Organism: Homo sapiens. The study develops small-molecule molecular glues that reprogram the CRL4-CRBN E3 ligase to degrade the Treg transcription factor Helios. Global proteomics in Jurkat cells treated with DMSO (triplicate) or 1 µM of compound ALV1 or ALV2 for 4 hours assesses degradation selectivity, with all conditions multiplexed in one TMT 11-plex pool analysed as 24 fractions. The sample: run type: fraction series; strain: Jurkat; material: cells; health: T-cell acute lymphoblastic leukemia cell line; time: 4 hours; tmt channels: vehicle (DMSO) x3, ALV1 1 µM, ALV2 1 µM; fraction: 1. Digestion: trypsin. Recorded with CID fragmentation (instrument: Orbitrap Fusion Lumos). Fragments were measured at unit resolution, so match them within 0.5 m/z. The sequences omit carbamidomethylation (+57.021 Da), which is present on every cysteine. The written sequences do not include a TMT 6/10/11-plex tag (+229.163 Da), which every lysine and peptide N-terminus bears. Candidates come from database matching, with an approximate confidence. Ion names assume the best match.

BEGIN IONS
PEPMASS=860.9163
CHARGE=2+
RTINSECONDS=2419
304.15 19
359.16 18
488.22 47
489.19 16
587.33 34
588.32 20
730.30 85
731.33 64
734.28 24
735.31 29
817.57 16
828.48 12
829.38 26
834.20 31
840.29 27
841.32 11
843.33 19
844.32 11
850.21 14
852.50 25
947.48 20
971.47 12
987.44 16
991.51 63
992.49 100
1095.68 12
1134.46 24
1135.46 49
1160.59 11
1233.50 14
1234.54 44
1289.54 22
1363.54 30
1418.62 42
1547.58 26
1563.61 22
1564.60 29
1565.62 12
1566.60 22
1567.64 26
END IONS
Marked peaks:
ion	m/z
y2 +ER	304.15
y6	730.30
y8 +QE	987.44
y9 +F	1134.46
y10 +V	1233.50
b1 +E	359.16
b2 +E	488.22
b3 +V	587.33
b4 +F	734.28
b6 +QE	991.51
b2 M+1	489.19
Possible identities:
1. EEVFQEPAEEER (very high, 99%)
Monoisotopic mass: 1719.8154 Da | Error: +1.5 ppm | Bonds covered: 6 of 11 | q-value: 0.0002 | Source protein: RNA-binding protein 27 (RBM27, Q9P2N5) | Residues: 100-111 | Protein's organism: Homo sapiens | Measured neutral mass: 1719.818 Da